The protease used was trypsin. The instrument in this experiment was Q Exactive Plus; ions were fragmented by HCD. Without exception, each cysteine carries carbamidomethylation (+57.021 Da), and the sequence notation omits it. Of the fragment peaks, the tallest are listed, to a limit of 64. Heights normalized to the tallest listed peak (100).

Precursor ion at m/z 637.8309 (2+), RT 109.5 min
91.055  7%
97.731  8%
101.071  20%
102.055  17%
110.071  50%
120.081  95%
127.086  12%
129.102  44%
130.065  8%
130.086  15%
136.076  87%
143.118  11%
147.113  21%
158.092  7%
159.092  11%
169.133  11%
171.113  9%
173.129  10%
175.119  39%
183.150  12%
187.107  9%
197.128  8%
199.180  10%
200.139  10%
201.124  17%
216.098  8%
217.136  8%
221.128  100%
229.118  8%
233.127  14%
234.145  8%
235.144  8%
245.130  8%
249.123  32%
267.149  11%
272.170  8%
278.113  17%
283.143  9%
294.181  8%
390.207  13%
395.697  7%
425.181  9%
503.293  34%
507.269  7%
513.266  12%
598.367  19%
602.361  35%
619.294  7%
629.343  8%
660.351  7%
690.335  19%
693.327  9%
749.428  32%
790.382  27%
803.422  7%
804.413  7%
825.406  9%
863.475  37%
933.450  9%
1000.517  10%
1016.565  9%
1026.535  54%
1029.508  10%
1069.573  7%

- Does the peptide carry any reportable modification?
  No, nothing to report.

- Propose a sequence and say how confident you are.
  {"TFYNFVLTNR": "99%"}

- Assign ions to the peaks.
  - 120.081: immonium F
- 136.076: immonium Y
- 158.092: y1-17
- 175.119: y1
- 216.098: internal TN
- 221.128: a2
- 249.123: b2
- 278.113: internal YN
- 390.207: y3
- 425.181: internal FYN
- 503.293: y4
- 602.361: y5
- 749.428: y6
- 863.475: y7
- 1026.535: y8

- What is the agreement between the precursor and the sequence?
  The computed m/z is 637.8300; the error is therefore +1.4 ppm.